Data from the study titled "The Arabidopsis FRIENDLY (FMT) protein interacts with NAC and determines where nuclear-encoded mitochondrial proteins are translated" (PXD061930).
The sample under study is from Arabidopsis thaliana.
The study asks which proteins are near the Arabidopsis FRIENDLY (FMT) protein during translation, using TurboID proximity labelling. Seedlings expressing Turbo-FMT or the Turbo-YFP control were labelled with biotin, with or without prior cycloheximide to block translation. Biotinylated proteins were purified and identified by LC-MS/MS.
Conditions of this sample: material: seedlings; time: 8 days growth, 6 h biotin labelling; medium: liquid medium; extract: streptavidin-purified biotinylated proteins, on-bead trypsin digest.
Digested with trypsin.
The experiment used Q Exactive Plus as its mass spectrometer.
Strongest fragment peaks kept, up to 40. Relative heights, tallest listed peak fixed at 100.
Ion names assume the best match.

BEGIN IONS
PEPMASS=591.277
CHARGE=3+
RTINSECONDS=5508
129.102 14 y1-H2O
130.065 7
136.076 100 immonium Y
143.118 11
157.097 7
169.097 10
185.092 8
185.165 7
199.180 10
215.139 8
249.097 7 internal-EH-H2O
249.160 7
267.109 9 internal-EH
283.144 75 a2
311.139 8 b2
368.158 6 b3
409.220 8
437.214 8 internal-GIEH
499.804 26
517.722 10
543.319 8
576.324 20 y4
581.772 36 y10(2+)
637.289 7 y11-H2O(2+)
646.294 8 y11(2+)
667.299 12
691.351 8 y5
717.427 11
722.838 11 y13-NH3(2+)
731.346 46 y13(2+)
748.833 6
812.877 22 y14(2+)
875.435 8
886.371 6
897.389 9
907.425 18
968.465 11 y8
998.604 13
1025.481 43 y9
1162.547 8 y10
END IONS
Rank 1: FYGIEHGGGYDSWRK (prob. 99%)
Formula: C82H110N22O23 | Theoretical neutral mass: 1770.8114 Da | Explained intensity: 68% | Cleavages seen: 9 of 14 | Neutral mass: 1770.809 Da | Stretches of unproven order: G8-Y10, S12-K15